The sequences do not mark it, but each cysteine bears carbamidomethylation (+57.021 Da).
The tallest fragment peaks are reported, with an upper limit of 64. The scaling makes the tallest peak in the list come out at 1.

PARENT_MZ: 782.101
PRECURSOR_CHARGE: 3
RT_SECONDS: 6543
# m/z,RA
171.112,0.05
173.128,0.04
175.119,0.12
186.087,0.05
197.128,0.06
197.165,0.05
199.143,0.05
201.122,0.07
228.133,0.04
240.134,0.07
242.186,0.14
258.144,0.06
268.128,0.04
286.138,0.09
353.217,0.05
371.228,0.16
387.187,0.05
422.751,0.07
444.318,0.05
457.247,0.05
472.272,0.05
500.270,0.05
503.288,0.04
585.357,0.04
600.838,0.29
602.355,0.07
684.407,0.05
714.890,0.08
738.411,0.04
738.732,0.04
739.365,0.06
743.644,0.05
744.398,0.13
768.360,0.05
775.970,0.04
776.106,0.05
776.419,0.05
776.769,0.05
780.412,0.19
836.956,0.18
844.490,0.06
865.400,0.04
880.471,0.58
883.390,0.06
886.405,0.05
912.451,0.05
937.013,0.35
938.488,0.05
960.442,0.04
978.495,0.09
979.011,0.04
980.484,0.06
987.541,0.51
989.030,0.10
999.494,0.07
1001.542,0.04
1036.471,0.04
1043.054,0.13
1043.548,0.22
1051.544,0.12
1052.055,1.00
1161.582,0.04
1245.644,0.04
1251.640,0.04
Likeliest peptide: LKETLSLMLDALGDREIAVTR, high
Mods: none
Calculated monoisotopic mass: 2343.2832 Da
Order taken from the database: L1-K2, L9-D10, A11-D14, R15-T20
Peak labels:
m/z 171.112: internal LG
m/z 173.128: internal LS-CO
m/z 175.119: y1
m/z 201.122: internal LS
m/z 240.134: internal KE-H2O
m/z 242.186: b2
m/z 258.144: internal KE
m/z 286.138: internal LGD
m/z 353.217: b3-H2O
m/z 371.228: b3
m/z 422.751: y7++
m/z 472.272: b4
m/z 500.270: y9-NH3++
m/z 585.357: b5
m/z 600.838: y11++
m/z 714.890: y13++
m/z 776.106: precursor-H2O+++
m/z 776.419: precursor-NH3+++
m/z 780.412: y14++
m/z 836.956: y15++
m/z 844.490: y7
m/z 880.471: y16++
m/z 937.013: y17++
m/z 979.011: y18-NH3++
m/z 987.541: y18++
m/z 1043.054: y19-H2O++
m/z 1043.548: y19-NH3++
m/z 1052.055: y19++

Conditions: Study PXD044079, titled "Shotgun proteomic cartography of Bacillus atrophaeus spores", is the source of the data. Species: Bacillus atrophaeus ATCC 9372. Experimental condition: strain: ATCC 9372; material: spores; extract: SDS-PAGE single band, trypsin digest. Protein cleavage by trypsin. The mass spectrometer used for acquisition was Q Exactive HF.